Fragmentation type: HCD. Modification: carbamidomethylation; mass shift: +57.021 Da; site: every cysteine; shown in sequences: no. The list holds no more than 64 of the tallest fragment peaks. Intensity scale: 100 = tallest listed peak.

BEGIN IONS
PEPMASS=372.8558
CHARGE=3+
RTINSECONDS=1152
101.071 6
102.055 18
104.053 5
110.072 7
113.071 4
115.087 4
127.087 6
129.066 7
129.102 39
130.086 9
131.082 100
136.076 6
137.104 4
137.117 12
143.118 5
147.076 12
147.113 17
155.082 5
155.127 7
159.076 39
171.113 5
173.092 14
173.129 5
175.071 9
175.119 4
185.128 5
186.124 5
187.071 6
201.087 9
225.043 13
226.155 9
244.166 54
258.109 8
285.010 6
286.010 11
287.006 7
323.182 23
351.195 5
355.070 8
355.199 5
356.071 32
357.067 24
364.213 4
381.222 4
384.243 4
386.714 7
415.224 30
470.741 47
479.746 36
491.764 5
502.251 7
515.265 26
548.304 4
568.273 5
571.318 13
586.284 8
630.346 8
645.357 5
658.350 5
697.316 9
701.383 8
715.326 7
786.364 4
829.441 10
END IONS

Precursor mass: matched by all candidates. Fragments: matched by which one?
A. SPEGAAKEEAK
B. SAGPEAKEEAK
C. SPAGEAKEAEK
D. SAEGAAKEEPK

D, which is SAEGAAKEEPK. Matched fragment ions of the b and y series: 2 for A, 4 for B, 2 for C and 12 for D.

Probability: 99%
Interpreted peaks:
- 101.071: internal-GA-CO
- 102.055: E immonium
- 129.066: internal-GA
- 129.102: y1-H2O
- 130.086: y1-NH3
- 131.082: a2
- 147.113: y1
- 159.076: b2
- 173.092: internal-AE-CO
- 187.071: internal-EG
- 201.087: internal-AE
- 226.155: y2-H2O
- 244.166: y2
- 258.109: internal-AEG
- 351.195: y6++
- 355.199: y3-H2O
- 386.714: y7++
- 415.224: y8++
- 470.741: y9-H2O++
- 479.746: y9++
- 502.251: y4
- 515.265: y10++
- 630.346: y5
- 701.383: y6
- 829.441: y8